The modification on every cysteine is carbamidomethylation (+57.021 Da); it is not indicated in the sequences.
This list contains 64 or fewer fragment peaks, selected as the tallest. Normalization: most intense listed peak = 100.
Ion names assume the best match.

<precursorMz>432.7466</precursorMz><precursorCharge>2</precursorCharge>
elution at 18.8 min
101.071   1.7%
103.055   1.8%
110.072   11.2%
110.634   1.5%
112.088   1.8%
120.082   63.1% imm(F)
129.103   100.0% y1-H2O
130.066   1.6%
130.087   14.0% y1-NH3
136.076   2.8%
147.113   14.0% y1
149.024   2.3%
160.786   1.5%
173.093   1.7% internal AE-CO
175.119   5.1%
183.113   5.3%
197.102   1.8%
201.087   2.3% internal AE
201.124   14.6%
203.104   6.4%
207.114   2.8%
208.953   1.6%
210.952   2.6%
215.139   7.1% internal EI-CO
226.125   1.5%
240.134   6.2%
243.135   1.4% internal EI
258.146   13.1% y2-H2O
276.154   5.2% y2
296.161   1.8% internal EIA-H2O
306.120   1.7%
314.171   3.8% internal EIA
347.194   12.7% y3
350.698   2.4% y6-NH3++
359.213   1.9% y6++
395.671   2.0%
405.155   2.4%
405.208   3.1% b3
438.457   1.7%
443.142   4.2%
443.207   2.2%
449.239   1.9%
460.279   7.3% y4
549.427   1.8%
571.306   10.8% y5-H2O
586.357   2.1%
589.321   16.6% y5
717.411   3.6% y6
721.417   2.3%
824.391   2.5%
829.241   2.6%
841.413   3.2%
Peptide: FKEIAEK - 0.99
Mods: none | Chemical formula: C40H65N9O12 | Calculated monoisotopic mass: 863.4753 Da | Precursor error: +3.9 ppm | Share of listed intensity explained: 73% | Bond coverage: 6 of 6 | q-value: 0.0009 | Protein match: Serine hydroxymethyltransferase (glyA, A0A0B7GS79) | Residues whose order the peaks leave open: none

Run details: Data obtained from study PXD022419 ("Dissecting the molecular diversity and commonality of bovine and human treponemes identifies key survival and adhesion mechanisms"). Sample conditions: material: cell pellet. Enzyme used for proteolysis: trypsin. Instrument used: Q Exactive.